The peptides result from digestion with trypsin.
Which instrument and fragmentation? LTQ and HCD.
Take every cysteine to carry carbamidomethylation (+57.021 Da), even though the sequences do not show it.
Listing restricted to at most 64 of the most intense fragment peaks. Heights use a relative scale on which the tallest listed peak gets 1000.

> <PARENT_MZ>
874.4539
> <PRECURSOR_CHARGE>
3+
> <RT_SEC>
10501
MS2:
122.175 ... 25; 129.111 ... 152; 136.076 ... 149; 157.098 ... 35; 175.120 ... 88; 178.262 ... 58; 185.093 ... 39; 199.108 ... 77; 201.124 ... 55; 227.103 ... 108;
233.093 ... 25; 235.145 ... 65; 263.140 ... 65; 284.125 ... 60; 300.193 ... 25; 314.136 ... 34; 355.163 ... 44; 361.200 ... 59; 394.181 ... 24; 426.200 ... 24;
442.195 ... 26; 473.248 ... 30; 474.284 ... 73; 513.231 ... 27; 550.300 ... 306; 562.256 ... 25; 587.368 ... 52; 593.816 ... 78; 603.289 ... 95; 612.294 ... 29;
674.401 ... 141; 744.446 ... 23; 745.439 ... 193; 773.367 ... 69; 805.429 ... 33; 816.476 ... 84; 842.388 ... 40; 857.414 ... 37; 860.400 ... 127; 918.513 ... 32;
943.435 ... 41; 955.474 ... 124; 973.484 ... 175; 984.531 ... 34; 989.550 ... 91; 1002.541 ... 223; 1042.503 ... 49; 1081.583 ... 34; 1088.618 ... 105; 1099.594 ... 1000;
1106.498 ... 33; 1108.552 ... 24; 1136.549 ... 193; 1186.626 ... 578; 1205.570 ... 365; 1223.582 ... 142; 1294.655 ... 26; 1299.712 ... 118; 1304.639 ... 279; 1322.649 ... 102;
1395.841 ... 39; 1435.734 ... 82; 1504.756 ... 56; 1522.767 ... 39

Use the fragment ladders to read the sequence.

The precursor's neutral mass is 2620.340 Da, given m/z 874.4539 and charge 3+.

y ions read from the C-terminal end; the starting point is water plus a proton (19.018):
y1 175.120: +156.102 = R
y2 361.200: +186.080 = W
y3 474.284: +113.084 = L/I
y4 587.368: +113.084 = L/I
y5 674.401: +87.033 = S
y6 745.439: +71.038 = A
y7 816.476: +71.037 = A
y(n) 1002.541: +186.065 = a gap, perhaps W, or A + D, or E + G
y(n) 1099.594: +97.053 = P
y(n) 1186.626: +87.032 = S
y(n) 1299.712: +113.086 = L/I
Subtracting the last y ion from MH+: 1321.64 = residues not identified by this step

b series from the N-terminal end, starting value H+ (1.007):
b2 263.140: +262.133 = a gap, perhaps V + Y
b3 394.181: +131.041 = M
b(n) 773.367: +379.186 = residues not identified by this step
b(n) 860.400: +87.033 = S
b(n) 973.484: +113.084 = L/I
b(n) 1136.549: +163.065 = Y
b(n) 1223.582: +87.033 = S
b(n) 1322.649: +99.067 = V
b(n) 1435.734: +113.085 = L/I
b(n) 1522.767: +87.033 = S

From these steps alone: [gap 262.133]M[gap 379.186]SLYSVLSP[gap 186.065]AASLLWR. Mass does not tell L from I, so L stands for either.

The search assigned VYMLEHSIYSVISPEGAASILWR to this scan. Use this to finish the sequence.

262.133 Da is VY, whose residues add up to 262.132.
379.186 Da is LEH, whose residues add up to 379.186.
186.065 Da is EG, whose residues add up to 186.064.
Peptide mass: 2620.336 Da (calculated).

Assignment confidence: 99%
Interpreted peaks: y1 +R = 175.120; y2 +W = 361.200; y3 +L = 474.284; y4 +I = 587.368; y5 +S = 674.401; y6 +A = 745.439; y7 +A = 816.476; y9 +EG = 1002.541; y10 +P = 1099.594; y10++ = 550.300; y11 +S = 1186.626; y11++ = 593.816; y12 +I = 1299.712; b2 +VY = 263.140; b3 +M = 394.181; b6 +LEH = 773.367; b7 +S = 860.400; b8 +I = 973.484; b9 +Y = 1136.549; b10 +S = 1223.582; b10++ = 612.294; b11 +V = 1322.649; b12 +I = 1435.734; b13 +S = 1522.767; y9-H2O = 984.531; y10-H2O = 1081.583; b7-H2O = 842.388; b8-H2O = 955.474; b10-H2O = 1205.570; b10-H2O++ = 603.289; b11-H2O = 1304.639; b13-H2O = 1504.756; a2 = 235.145; a9 = 1108.552; a11 = 1294.655; internal SP-CO = 157.098; internal SP = 185.093; internal PE-CO = 199.108; internal SI = 201.124; internal PE = 227.103; internal PEG = 284.125; internal SVI = 300.193; internal SPE = 314.136; internal PEGA = 355.163; internal PEGAA = 426.200; internal PEGAAS = 513.231; Y immonium = 136.076